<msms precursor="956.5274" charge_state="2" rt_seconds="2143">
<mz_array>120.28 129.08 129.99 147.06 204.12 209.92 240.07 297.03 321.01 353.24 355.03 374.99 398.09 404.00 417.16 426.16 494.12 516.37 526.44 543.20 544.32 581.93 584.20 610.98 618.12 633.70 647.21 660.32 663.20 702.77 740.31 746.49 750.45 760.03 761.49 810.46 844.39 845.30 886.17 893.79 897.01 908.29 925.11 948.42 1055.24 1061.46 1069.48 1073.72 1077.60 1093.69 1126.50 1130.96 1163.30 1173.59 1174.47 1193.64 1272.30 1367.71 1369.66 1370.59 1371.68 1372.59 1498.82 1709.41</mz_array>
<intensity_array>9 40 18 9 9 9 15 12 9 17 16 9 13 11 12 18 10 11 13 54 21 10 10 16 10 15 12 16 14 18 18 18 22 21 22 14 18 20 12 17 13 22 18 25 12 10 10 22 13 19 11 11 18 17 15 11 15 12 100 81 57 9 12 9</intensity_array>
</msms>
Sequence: KTGQKPVLTDVQAELER 90%
Theoretical neutral mass: 1911.0425 Da
Precursor error: -1.2 ppm
Matched intensity: 28%
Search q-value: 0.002
Measured neutral mass: 1911.040 Da
Order taken from the database: K1-K5, P6-V7, L8-D10, V11-E14, L15-R17
Peak annotations:
- b4-NH3, 398.09
- y3, 417.16
- b5, 543.20
- b5 iso1, 544.32
- y7, 844.39
- y10, 1173.59
- y10 iso1, 1174.47
- y12, 1369.66
- y12 iso1, 1370.59

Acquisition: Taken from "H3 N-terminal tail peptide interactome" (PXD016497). organism=Xenopus laevis. Recorded for this sample: material: egg extract; extract: biotinylated H3.3 N-terminal tail peptide pull-down, streptavidin beads. Peptides were generated by digestion with trypsin. Instrument: Orbitrap Fusion; fragmentation: HCD. Low-resolution MS/MS; allow 0.5 m/z on fragment masses.